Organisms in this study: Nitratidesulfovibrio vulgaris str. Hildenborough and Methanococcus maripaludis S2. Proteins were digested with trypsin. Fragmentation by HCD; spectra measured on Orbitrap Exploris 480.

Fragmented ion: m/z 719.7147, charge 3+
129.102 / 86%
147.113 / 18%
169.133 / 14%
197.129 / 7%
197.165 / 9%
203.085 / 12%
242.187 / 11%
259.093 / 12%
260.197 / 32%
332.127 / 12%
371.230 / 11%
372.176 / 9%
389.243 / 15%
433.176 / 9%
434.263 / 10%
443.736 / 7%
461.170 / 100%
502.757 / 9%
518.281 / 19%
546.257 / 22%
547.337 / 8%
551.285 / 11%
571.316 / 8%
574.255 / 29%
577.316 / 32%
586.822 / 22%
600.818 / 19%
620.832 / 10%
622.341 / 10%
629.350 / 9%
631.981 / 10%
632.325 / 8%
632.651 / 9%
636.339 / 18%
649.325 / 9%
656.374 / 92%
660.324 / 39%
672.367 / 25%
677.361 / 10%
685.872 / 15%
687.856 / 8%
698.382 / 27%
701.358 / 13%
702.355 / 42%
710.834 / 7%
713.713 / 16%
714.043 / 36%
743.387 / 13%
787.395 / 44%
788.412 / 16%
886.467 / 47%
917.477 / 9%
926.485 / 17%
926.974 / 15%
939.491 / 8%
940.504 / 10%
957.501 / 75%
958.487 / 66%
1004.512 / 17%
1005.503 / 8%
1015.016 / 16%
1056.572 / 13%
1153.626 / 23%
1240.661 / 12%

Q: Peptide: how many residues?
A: 20 residues.

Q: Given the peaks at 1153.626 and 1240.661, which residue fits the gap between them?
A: The residue mass of serine (S) is 87.032, which matches the gap of 87.035.

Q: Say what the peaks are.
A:
ion	m/z
y1+	147.11
y4+	434.26
y5+	571.32
y6+	672.37
y7+	787.40
y8+	886.47
y8++	443.74
y9+	957.50
y10+	1056.57
y11+	1153.63
y11++	577.32
y12+	1240.66
y12++	620.83
y18++	958.49
y19++	1015.02
b2+	242.19
b8+	917.48
b9+	1004.51
b9++	502.76
b10++	551.29
b11++	600.82
b12++	636.34
b13++	685.87
b14++	743.39
y1-H2O+	129.10
y9-H2O+	939.49
b13-NH3++	677.36
p-CH4SO+++	698.38
p-H2O+++	713.71
p-NH3+++	714.04
int PV-CO	169.13
int PV	197.13

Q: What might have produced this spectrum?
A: KIAEM[Oxidation]AKESPVAVDTHSTVK
Posterior probability: 99%
Competing matches: none close

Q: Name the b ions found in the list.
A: b2, b8, b9, b10, b11, b12, b13 and b14.

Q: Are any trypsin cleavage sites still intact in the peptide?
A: missed=2; after K1 and K7.